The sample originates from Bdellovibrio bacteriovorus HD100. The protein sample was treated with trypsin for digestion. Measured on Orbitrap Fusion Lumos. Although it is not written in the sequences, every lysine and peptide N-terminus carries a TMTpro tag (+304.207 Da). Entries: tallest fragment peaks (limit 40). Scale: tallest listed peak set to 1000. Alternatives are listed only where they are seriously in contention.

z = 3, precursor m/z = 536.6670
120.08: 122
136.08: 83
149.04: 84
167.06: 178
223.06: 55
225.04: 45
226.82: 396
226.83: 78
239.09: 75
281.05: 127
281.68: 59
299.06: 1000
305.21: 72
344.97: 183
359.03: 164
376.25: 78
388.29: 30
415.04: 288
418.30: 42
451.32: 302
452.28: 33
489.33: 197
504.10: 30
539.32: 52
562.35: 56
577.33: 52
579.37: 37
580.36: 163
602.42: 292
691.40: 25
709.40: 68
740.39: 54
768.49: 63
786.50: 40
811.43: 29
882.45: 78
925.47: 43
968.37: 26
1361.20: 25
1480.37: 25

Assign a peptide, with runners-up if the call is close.
  ALLPSLEEK | confident, 99%

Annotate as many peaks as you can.
mz,ion
281.68,y2-18^2
305.21,tag ion
376.25,b1
451.32,y1
489.33,b2
562.35,y2-18
580.36,y2
602.42,b3
691.40,y3-18
709.40,y3
768.49,b5-18
786.50,b5

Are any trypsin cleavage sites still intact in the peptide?
Zero.

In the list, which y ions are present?
y1, y2 and y3.

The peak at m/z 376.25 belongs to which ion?
m/z 376.25 is identified as b1, representing the first residue (A), charge 1+.